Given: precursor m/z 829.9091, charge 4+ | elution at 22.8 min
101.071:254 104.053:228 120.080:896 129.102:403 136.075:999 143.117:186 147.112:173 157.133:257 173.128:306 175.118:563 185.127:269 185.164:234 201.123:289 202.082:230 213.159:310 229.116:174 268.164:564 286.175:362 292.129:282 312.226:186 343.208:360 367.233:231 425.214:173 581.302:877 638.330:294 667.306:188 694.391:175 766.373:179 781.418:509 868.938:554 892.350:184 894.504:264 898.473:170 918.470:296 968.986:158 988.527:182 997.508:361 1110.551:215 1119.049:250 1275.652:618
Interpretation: LDYQFVSNIGDAGTVGARPDNTMLSLGVSYR
Certainty: 90%
Modified residues: none
Molecular formula: C144H226N40O48S
Precursor error: -3.6 ppm
Cleavages seen: 14 of 30
Precursor neutral mass: 3315.607 Da
Order taken from the database: L1-D2, Y3-F5, S7-I9, G10-A12, G16-M23, G27-V28, S29-Y30
Interpreted peaks:
101.071 254 immonium Q
104.053 228 immonium M
120.080 896 immonium F
129.102 403 unassigned
136.075 999 immonium Y
143.117 186 unassigned
147.112 173 unassigned
157.133 257 unassigned
173.128 306 unassigned
175.118 563 y1
185.127 269 unassigned
185.164 234 unassigned
201.123 289 a2
202.082 230 SN internal
213.159 310 unassigned
229.116 174 b2
268.164 564 unassigned
286.175 362 unassigned
292.129 282 YQ internal
312.226 186 unassigned
343.208 360 unassigned
367.233 231 unassigned
425.214 173 y3
581.302 877 y5
638.330 294 unassigned
667.306 188 b5
694.391 175 y6
766.373 179 b6
781.418 509 y7
868.938 554 y16^2
892.350 184 unassigned
894.504 264 y8
898.473 170 unassigned
918.470 296 y17^2
968.986 158 y18^2
988.527 182 unassigned
997.508 361 y19^2
1110.551 215 unassigned
1119.049 250 y22^2
1275.652 618 unassigned

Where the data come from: The protein sample was treated with trypsin for digestion. Fragmentation: HCD; instrument: Q Exactive HF.